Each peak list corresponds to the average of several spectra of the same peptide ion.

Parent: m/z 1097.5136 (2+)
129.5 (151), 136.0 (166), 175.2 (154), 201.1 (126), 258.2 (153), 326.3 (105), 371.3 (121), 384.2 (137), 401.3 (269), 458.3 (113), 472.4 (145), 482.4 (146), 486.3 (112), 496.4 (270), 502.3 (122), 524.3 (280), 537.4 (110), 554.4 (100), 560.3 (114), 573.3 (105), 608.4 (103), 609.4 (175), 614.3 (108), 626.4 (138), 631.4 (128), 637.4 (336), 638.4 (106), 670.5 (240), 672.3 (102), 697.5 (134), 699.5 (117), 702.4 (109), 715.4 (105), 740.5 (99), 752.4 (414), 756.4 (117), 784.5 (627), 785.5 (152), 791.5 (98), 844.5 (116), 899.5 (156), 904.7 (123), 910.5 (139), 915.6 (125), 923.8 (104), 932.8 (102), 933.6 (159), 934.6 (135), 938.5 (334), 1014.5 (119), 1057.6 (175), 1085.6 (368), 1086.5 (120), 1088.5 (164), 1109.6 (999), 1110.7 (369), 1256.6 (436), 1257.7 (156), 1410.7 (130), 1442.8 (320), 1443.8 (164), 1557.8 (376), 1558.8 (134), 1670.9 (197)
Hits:
* AEEGHLDWFPLDNPATPER | 99%
Theoretical neutral mass: 2193.0127 Da; Residues whose order the peaks leave open: A1-E2, E3-G4, P10-L11, P17-E18
Interpreted peaks:
y10	1109.6
y7	784.5
y11	1256.6
b7	752.4
y13	1557.8
y10+i	1110.7
b9	1085.6
b6	637.4
b8	938.5
y12	1442.8
b5	524.3
a5	496.4
y3	401.3
y6	670.5
y14	1670.9
a9	1057.6
a6	609.4
p-18^2	1088.5
y12+i	1443.8
y11+i	1257.7
y8	899.5
y1	175.2
y7+i	785.5
a8	910.5
y13+i	1558.8
b12	1410.7
b2	201.1
y15^2	904.7
y4	502.3
b9+i	1086.5
b6+i	638.4
y5	573.3

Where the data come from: The sample was obtained from Zea mays. Which fragmentation method? HCD. Low-resolution MS/MS; allow 0.5 m/z on fragment masses.